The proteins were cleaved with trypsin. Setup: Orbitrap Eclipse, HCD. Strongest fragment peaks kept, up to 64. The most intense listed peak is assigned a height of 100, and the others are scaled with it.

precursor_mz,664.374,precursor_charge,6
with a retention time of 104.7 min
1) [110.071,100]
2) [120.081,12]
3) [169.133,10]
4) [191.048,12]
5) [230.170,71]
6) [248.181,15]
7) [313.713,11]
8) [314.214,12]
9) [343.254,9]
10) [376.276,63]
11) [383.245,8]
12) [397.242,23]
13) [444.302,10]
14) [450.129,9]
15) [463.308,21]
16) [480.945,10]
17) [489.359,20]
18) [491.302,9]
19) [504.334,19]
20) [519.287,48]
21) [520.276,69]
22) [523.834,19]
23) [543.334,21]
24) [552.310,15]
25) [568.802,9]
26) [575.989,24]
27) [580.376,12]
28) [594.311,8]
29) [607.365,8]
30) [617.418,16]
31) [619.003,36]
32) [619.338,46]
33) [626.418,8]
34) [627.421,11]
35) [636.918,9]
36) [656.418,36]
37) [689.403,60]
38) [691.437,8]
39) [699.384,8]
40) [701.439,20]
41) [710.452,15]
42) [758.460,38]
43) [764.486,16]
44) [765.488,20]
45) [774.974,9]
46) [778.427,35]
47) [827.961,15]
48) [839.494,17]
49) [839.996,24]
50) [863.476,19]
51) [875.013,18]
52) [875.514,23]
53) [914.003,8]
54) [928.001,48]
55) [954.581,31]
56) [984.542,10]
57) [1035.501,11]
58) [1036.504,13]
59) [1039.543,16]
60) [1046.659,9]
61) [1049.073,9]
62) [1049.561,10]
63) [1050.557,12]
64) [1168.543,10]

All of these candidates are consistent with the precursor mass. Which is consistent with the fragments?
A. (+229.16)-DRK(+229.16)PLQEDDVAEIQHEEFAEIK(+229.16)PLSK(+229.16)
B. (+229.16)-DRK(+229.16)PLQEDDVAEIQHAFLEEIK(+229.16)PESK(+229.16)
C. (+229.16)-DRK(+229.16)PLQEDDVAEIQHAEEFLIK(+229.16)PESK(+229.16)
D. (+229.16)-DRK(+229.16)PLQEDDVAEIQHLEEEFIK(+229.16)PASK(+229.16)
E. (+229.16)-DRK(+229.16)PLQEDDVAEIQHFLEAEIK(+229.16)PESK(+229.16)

C, i.e. (+229.16)-DRK(+229.16)PLQEDDVAEIQHAEEFLIK(+229.16)PESK(+229.16). Totals of matched b and y ions: 15 for A, 19 for B, 22 for C, 14 for D and 18 for E.

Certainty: secure, 99%
Fragment matches: 376.276 = y(1), 463.308 = y(2), 689.403 = y(4), 1046.659 = y(5), 523.834 = y(5)^2, 580.376 = y(6)^2, 636.918 = y(7)^2, 710.452 = y(8)^2, 774.974 = y(9)^2, 839.494 = y(10)^2, 875.013 = y(11)^2, 480.945 = b(8)^3, 778.427 = b(9)^2, 519.287 = b(9)^3, 827.961 = b(10)^2, 552.310 = b(10)^3, 863.476 = b(11)^2, 575.989 = b(11)^3, 928.001 = b(12)^2, 619.003 = b(12)^3, 984.542 = b(13)^2, 699.384 = b(14)^3, 110.071 = imm(H), 120.081 = imm(F), 230.170 = intact tag, 619.338 = b(12)^3 13C, 839.996 = y(10)^2 13C, 875.514 = y(11)^2 13C